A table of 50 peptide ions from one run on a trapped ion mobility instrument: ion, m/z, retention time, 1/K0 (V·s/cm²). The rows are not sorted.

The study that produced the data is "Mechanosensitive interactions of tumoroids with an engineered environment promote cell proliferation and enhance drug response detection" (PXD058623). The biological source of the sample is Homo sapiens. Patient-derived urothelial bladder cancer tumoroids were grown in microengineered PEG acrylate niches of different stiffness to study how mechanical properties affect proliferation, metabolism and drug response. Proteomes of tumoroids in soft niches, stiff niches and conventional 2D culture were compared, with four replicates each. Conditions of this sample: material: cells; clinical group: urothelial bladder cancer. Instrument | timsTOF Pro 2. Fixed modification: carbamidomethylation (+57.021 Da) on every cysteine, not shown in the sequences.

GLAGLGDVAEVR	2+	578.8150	28.3	0.907
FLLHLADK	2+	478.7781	25.5	0.817
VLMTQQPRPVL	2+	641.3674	26.9	0.918
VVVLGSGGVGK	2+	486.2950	17.7	0.816
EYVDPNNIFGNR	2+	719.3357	30.1	0.938
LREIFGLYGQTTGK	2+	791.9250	28.0	1.015
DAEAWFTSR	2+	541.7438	28.7	0.840
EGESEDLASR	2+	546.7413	8.6	0.820
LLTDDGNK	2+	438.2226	9.0	0.775
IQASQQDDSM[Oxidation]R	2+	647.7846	5.9	0.889
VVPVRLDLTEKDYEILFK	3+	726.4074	36.8	0.899
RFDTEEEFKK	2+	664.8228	11.1	0.918
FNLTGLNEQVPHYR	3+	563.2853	29.1	0.828
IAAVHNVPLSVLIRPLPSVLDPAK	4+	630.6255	39.2	0.917
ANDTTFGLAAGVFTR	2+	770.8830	35.6	1.010
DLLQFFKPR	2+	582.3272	36.9	0.933
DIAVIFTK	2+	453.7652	33.5	0.776
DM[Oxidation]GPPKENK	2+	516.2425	4.7	0.787
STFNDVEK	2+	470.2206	10.7	0.803
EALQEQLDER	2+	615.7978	16.2	0.885
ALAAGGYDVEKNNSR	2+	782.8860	11.7	1.080
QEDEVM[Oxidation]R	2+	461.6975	5.6	0.775
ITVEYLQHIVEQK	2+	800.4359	32.6	1.043
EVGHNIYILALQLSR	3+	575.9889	38.3	0.840
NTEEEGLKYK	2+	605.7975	9.1	0.895
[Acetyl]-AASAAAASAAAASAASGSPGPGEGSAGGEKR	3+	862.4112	24.2	1.058
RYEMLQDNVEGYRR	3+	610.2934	17.2	0.861
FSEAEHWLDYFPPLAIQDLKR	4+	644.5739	41.5	0.870
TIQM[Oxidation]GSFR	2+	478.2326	11.9	0.758
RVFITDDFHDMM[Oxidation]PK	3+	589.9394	25.2	0.852
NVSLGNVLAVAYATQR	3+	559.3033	39.0	0.840
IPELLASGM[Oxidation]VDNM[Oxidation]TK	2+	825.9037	27.3	1.040
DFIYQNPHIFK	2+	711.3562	29.3	0.978
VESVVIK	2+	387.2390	14.0	0.764
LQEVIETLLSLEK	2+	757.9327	42.2	1.008
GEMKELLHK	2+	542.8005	10.8	0.834
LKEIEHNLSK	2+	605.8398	8.2	0.886
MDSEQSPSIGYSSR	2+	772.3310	15.0	0.987
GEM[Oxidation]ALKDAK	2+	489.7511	5.4	0.801
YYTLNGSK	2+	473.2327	13.3	0.804
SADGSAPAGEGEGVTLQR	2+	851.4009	15.1	1.013
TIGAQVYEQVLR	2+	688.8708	31.2	0.942
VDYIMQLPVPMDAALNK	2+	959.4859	41.3	1.135
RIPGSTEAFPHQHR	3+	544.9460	9.9	0.832
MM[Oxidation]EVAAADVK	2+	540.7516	12.9	0.852
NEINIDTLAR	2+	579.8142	26.1	0.858
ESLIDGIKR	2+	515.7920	18.6	0.842
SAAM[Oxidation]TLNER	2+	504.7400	8.0	0.803
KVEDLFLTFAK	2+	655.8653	35.1	0.953
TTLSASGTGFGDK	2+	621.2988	16.2	0.888